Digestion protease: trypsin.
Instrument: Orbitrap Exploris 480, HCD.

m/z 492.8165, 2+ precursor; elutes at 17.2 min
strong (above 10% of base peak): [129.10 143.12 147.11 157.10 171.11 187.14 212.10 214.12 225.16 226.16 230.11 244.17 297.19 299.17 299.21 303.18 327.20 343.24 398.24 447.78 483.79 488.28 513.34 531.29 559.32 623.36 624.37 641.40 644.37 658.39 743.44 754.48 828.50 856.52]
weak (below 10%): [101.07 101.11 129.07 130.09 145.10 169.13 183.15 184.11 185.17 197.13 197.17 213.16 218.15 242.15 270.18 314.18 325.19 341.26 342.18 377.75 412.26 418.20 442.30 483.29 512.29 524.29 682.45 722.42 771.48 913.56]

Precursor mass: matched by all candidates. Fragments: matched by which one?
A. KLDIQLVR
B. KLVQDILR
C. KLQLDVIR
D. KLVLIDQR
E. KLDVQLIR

Result: D, KLVLIDQR.

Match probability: 0.99
Assigned peaks: 101.07 -> imm(Q) | 101.11 -> a1 | 225.16 -> b2-NH3 | 303.18 -> y2 | 341.26 -> b3 | 418.20 -> y3 | 531.29 -> y4 | 644.37 -> y5 | 682.45 -> b6 | 743.44 -> y6 | 856.52 -> y7
Probable second peptide in the scan: AGTIQAVVPK, 2+, precursor 492.30. Ions: 129.07 -> b2 | 147.11 -> y1 | 230.11 -> b3 | 244.17 -> y2 | 343.24 -> y3 | 442.30 -> y4 | 513.34 -> y5 | 641.40 -> y6 | 754.48 -> y7